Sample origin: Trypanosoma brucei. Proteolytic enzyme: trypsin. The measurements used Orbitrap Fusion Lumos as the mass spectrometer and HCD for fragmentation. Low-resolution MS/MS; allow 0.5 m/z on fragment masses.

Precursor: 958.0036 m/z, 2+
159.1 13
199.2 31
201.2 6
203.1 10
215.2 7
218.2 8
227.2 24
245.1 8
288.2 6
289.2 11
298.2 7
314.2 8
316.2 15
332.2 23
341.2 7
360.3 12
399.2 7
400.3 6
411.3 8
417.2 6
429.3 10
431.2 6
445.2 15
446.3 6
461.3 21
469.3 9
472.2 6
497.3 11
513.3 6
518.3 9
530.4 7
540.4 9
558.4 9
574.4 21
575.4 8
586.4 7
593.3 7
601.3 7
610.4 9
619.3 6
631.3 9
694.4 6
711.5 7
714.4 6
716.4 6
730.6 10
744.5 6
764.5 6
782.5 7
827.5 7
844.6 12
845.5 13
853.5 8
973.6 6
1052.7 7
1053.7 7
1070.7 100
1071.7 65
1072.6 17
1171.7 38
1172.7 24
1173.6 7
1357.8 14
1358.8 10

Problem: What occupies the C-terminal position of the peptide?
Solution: Lysine, written K.

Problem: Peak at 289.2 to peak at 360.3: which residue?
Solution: The distance between the peaks is 71.1, which fits the residue mass of alanine (A), 71.0.

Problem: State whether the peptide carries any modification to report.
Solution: Modifications to report: none.

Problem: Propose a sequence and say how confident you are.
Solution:
#1 LLSDEWTPENGVLTAAAK, very strong

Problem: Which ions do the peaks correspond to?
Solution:
159.1 immonium W
199.2 a2
201.2 y2-NH3
218.2 y2
227.2 b2
289.2 y3
314.2 b3
360.3 y4
411.3 b4-H2O
429.3 b4
461.3 y5
530.4 a5
540.4 b5-H2O
558.4 b5
574.4 y6
575.4 y6 13C
586.4 y12²⁺
716.4 a6
730.6 y8
744.5 b6
844.6 y9
845.5 b7
973.6 y10
1052.7 y11-H2O
1070.7 y11
1171.7 y12
1172.7 y12 13C
1357.8 y13
1358.8 y13 13C